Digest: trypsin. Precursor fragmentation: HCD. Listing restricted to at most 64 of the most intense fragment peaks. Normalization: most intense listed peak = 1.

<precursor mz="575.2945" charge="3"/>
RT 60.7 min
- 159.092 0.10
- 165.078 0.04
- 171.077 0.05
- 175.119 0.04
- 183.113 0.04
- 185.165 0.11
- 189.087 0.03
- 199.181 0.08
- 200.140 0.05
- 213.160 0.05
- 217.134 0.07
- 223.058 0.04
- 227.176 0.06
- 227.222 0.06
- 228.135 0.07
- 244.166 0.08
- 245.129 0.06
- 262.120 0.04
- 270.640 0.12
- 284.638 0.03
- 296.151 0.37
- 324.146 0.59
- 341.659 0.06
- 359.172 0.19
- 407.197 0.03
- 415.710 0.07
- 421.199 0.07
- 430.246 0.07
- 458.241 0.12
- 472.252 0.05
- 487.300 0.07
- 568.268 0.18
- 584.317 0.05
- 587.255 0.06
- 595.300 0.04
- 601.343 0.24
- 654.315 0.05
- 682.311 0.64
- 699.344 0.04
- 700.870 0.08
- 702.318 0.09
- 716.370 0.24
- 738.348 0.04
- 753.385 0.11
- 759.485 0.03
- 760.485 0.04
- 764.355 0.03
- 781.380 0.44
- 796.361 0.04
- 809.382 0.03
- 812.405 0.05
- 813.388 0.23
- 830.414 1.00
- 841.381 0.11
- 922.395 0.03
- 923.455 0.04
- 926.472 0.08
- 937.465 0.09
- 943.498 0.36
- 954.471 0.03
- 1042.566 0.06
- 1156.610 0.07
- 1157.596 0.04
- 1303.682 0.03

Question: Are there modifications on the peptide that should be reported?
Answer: No modification to report.

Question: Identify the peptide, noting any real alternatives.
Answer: HWPFNVINDNSRPK (99%)

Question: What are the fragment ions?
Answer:
830.414	y7
682.311	b5
324.146	b2
781.380	b6
296.151	a2
943.498	y8
601.343	y5
716.370	y6
813.388	y7-NH3
359.172	internal PFN
568.268	b4
458.241	internal PFNV
753.385	a6
185.165	internal VI-CO
159.092	immonium W
926.472	y8-NH3
244.166	y2
700.870	y12++
228.135	internal IN
217.134	internal PF-CO
421.199	b3
487.300	y4
1156.610	y10
415.710	y7++
341.659	b5++
245.129	internal PF
1042.566	y9
812.405	y7-H2O
200.140	internal IN-CO
472.252	y8++
584.317	y5-NH3
654.315	a5
213.160	internal VI
262.120	internal FN
699.344	y6-NH3
284.638	b4++
407.197	y7-NH3++
764.355	b6-NH3
1303.682	y11

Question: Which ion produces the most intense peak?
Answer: The peak at m/z 830.414 is y7: the last 7 residues (NDNSRPK), charge 1+.

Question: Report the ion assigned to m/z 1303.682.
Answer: The m/z 1303.682 peak is y11, meaning the last 11 residues (FNVINDNSRPK), charge 1+.